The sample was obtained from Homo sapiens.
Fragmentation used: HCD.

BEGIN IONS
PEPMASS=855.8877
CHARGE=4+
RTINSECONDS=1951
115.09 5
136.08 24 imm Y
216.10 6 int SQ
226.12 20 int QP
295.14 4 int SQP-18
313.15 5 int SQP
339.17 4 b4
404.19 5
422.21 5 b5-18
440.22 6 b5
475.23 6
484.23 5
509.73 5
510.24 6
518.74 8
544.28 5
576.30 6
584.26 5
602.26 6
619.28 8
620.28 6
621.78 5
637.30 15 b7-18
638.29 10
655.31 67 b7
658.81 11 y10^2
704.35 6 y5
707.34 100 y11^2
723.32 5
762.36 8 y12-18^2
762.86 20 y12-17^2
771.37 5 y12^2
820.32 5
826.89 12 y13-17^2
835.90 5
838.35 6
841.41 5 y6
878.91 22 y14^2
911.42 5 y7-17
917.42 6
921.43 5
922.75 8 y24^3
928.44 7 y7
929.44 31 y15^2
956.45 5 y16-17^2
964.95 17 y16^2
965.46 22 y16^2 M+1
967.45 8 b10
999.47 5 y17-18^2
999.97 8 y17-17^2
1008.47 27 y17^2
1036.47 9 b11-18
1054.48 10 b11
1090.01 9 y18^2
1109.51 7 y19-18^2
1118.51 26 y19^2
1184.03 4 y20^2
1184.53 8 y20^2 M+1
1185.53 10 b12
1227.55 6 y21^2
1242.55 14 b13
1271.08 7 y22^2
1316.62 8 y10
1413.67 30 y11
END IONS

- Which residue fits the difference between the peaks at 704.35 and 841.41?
  The spacing comes out at 137.06. That corresponds to histidine (H), residue mass 137.06.

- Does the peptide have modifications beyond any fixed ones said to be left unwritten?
  None to report.

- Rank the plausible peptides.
  1) PGPSTSQPQSSMGYSATSQQPPQYSHQTHRY - confident, 99%

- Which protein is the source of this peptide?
  Cyclin-dependent kinase 8 (CDK8, P49336), residues 434 to 464.